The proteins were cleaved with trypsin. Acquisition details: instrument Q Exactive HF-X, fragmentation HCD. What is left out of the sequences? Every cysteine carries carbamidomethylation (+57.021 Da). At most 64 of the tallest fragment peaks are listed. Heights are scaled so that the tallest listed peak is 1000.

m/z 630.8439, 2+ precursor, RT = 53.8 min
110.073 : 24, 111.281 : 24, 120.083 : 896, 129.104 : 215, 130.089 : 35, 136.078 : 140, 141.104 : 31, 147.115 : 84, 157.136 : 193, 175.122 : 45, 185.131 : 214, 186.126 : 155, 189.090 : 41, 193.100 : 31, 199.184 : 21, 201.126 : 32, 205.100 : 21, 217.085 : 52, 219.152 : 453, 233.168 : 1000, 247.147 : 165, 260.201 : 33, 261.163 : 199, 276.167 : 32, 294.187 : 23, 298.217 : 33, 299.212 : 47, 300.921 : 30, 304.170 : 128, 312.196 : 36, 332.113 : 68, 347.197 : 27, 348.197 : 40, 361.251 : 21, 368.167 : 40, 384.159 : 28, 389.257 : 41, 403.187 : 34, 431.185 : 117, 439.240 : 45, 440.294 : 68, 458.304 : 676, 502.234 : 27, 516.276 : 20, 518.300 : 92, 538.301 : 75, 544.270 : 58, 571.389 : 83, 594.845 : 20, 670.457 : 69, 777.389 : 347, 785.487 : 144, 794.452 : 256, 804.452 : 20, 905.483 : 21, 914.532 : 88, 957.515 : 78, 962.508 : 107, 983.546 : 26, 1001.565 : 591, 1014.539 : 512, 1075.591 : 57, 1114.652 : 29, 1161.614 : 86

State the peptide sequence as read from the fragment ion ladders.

The precursor sits at m/z 630.8439 with charge 2+, so the neutral mass is 1259.673 Da.

y series (read from the C-terminus; start 19.018, water plus a proton):
y1 175.122: +156.104 = R
y3 389.257: +214.135 = a gap (could be L/I + T, in either order)
y4 518.300: +129.043 = E
y6 794.452: +276.152 = a gap (could be L/I + Y, in either order)
y7 957.515: +163.063 = Y
y8 1014.539: +57.024 = G
y9 1161.614: +147.075 = F
Taking the last y ion from MH+ leaves 99.07 = V

Stepping through the b ions from the N-terminus, beginning from a proton (1.007):
b2 247.147: +246.140 = a gap (could be F + V, in either order)
b3 304.170: +57.023 = G

These singly charged ions give only part of the sequence: VFGY[276.152 Da]E[214.135 Da]R.

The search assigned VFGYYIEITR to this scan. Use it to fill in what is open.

276.152: YI, 276.147 by calculation
214.135: IT, 214.132 by calculation
Whole peptide: calculated 1259.655 Da, measured 1259.673.

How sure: 0.99
Assignments: immonium F at 120.08 | immonium Y at 136.08 | y1 at 175.12 | a2 at 219.15 | b2 at 247.15 | b3 at 304.17 | internal FGY at 368.17 | internal GYY at 384.16 | y3 at 389.26 | y4 at 518.30 | y6 at 794.45 | y7 at 957.52 | y8 at 1014.54 | y9 at 1161.61